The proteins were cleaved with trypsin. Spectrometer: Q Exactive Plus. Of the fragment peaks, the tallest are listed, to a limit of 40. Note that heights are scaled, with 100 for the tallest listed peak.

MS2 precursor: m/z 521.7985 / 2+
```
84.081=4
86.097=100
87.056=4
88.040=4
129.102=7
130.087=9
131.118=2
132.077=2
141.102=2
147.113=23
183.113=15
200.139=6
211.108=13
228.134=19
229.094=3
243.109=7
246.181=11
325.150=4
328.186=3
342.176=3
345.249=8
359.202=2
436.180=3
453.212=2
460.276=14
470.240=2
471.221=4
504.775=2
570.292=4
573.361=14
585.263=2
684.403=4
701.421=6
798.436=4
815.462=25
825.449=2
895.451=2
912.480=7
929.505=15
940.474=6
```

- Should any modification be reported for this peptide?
  Negative.

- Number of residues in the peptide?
  Residues: 9.

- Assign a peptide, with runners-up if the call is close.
  LNNQLDVVK 99%

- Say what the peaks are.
  84.081	K-NH3 immonium
86.097	L/I immonium
87.056	N immonium
88.040	D immonium
129.102	y1-H2O
130.087	y1-NH3
147.113	y1
200.139	a2
211.108	b2-NH3
228.134	b2
229.094	internal NN
243.109	internal NQ
246.181	y2
325.150	b3-NH3
328.186	internal LDV
342.176	b3
345.249	y3
453.212	b4-NH3
460.276	y4
470.240	b4
471.221	internal NQLD
573.361	y5
701.421	y6
798.436	y7-NH3
815.462	y7
912.480	y8-NH3
929.505	y8

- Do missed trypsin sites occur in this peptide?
  No, none.

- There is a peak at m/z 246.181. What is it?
  For m/z 246.181, the assignment is y2: the last 2 residues (VK), charge 1+.